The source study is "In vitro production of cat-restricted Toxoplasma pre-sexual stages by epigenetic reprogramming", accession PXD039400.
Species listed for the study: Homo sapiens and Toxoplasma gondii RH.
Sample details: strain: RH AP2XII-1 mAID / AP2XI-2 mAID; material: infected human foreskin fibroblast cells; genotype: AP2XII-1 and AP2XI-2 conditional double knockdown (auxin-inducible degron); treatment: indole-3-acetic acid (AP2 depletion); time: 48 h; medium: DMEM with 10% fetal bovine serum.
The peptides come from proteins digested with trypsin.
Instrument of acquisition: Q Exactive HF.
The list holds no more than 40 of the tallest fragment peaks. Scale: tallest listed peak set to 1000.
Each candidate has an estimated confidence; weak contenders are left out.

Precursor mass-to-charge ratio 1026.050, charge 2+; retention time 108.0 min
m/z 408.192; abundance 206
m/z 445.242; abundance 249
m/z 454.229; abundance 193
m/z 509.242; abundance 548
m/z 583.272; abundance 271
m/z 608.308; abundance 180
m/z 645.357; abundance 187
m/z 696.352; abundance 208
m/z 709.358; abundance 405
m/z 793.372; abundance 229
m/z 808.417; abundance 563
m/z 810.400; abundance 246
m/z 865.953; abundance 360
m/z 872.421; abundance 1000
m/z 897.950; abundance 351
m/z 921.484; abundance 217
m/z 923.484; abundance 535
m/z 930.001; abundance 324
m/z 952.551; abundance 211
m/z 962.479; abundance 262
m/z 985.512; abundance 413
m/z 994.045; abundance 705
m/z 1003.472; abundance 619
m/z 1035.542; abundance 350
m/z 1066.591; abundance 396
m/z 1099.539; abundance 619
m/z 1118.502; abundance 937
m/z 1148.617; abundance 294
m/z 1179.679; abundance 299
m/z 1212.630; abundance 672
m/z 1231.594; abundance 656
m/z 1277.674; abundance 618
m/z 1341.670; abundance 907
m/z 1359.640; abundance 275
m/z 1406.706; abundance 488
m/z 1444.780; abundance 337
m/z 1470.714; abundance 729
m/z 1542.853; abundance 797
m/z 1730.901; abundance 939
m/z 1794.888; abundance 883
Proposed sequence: KKPNLEELNIYTVTM[+15.9949]NK, probability 0.99
PTMs: oxidation on M15 | Matched intensity: 70% | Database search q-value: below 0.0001 | From protein: SAG-related sequence SRS48E (TGVEG_296640, A0A125YYK7) | Organism: Toxoplasma gondii | Neutral mass: 2050.085 Da | Order not shown by the fragments: P3-L5, M15-K17
Assigned peaks:
y7: 872.421
y15-CH4SO: 1730.901
y11: 1341.670
y15: 1794.888
b13: 1542.853
y12: 1470.714
precursor-CH4SO²⁺: 994.045
y10: 1212.630
y9: 1099.539
y11-CH4SO: 1277.674
y7-CH4SO: 808.417
y4: 509.242
y8: 985.512
y6: 709.358
b9: 1066.591
y15-CH4SO²⁺: 865.953
y15²⁺: 897.950
y9-CH4SO: 1035.542
b10: 1179.679
internal PNLEE: 583.272
y4-CH4SO: 445.242
b8: 952.551
y3: 408.192
internal PNLE: 454.229
y6-CH4SO: 645.357
y5: 608.308